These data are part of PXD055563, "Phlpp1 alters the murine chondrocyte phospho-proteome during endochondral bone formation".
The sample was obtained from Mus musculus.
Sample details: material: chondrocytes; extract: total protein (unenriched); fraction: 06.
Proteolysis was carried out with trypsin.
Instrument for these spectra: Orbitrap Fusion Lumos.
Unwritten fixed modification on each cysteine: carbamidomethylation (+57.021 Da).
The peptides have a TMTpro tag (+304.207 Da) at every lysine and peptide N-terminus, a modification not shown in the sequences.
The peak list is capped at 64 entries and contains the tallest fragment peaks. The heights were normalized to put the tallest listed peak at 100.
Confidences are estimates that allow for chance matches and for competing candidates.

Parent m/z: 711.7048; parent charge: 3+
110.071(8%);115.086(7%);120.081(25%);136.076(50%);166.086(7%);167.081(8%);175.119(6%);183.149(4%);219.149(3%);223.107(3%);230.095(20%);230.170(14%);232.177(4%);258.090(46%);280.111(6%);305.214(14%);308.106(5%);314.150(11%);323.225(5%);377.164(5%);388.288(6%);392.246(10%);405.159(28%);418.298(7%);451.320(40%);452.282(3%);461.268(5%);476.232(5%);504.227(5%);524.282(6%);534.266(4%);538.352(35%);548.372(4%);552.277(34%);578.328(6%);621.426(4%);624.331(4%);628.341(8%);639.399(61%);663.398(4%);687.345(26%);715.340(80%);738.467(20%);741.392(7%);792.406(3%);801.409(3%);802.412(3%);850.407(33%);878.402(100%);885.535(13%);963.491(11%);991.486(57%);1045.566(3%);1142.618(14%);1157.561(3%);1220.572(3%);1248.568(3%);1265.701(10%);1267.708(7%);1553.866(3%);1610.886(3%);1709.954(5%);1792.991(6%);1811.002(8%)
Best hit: SCYYLPCFVTSK
Confidence: near certain, 99%
PTMs: only the fixed ones
Formula: C85[13C]14H151N17[15N]4O26S2
Explained intensity: 79%
Bonds covered: 11 of 11
From protein: Metalloproteinase inhibitor 3 (Timp3, P39876)
Neutral mass: 2132.093 Da
Residues the ladder does not order: none
Fragment matches: 120.081: imm(F); 136.076: imm(Y); 230.095: internal PC-CO; 258.090: internal PC; 280.111: internal CF-CO; 305.214: intact tag; 308.106: internal CF; 392.246: b1; 405.159: internal PCF; 451.320: y1; 504.227: internal PCFV; 524.282: a2; 534.266: b2-H2O; 538.352: y2; 552.277: b2; 639.399: y3; 687.345: a3; 715.340: b3; 738.467: y4; 850.407: a4; 878.402: b4; 885.535: y5; 963.491: a5; 991.486: b5; 1045.566: y6; 1142.618: y7; 1220.572: a7; 1248.568: b7